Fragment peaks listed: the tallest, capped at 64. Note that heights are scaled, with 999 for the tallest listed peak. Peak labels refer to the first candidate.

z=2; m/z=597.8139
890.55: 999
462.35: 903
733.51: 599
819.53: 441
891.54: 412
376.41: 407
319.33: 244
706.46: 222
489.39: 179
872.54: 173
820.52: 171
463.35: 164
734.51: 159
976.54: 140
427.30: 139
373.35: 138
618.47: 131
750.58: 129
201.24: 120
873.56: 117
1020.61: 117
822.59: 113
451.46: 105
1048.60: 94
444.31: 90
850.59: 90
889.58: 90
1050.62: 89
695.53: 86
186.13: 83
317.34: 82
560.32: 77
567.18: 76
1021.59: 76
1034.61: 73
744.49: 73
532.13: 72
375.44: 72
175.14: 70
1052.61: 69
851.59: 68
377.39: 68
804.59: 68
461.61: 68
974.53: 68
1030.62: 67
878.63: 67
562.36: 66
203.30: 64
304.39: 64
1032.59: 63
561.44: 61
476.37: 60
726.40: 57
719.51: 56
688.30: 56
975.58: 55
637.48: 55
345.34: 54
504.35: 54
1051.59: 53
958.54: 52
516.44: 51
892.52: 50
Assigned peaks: y1 = 175.14, y2 = 304.39, y4 = 462.35, y6 = 706.46, y7 = 819.53, b1 = 376.41, b2 = 489.39, b3 = 618.47, b4 = 733.51, b7 = 1020.61, y4-H2O = 444.31, y5-NH3 = 560.32, y6-H2O = 688.30, b1 13C = 377.39, y4 13C = 463.35, b4 13C = 734.51, b7 13C = 1021.59
Top candidate: [iTRAQ8plex]-AIEDSAER (almost certain, 99%)
PTMs: an iTRAQ 8-plex tag on the N-terminus
Chemical formula: C42[13C]7H83N14[15N]O19
Calculated mass: 1193.6195 Da
Explained intensity: 42%
Cleavages seen: 6 of 7
Protein: Periplakin (Ppl, A6K4P2)
Residues: 536-543
Observed mass: 1193.613 Da
Order not fixed by the main ion series: S5-A6

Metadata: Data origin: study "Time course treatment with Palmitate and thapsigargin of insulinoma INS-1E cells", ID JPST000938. Sample from Rattus rattus. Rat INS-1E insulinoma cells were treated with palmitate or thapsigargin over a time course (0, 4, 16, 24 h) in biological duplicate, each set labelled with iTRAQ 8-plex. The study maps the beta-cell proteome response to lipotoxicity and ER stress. The sample: material: INS-1E insulinoma cells; strain: INS-1E. The proteins underwent trypsin digestion. Note that the data were acquired on LTQ Orbitrap Velos with CID fragmentation. Expect fragment mass errors of up to 0.5 m/z.